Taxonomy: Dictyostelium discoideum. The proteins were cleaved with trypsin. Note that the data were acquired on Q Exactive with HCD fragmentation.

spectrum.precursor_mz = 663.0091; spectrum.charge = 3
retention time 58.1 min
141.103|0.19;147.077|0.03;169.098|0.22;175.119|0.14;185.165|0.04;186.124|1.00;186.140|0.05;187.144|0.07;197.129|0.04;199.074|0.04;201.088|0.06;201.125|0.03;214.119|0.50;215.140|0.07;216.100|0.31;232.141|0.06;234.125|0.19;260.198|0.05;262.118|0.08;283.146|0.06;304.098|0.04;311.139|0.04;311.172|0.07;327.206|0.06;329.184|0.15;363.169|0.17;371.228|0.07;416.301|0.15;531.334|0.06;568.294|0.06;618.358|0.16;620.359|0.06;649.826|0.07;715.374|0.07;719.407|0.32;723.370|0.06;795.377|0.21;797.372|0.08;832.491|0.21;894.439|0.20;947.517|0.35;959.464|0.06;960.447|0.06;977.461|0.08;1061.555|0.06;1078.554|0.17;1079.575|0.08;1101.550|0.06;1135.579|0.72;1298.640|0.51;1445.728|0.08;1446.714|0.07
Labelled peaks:
175.119 y1
186.124 a2
187.144 internal-LT-28
197.129 internal-LT-18
214.119 b2
215.140 internal-LT
216.100 internal-TN
234.125 internal-NF-28
262.118 internal-NF
283.146 internal-FY-28
304.098 internal-GMD
311.139 internal-FY
311.172 internal-LTN-18
327.206 b3
329.184 internal-LTN
363.169 internal-TNF
416.301 y3
568.294 y10^2
618.358 y5
649.826 y11^2
719.407 y6
832.491 y7
947.517 y8
1078.554 y9
1135.579 y10
1298.640 y11
Best match: NVLTNFYGMDLTSDKLR, 0.99
Calculated mass: 1985.9881 Da
Mass error: +8.8 ppm
Intensity explained: 73%
Backbone bonds with an ion: 11 of 16
Source protein: Small ribosomal subunit protein eS1 (rps3a, Q54ZW5)
Species: Dictyostelium discoideum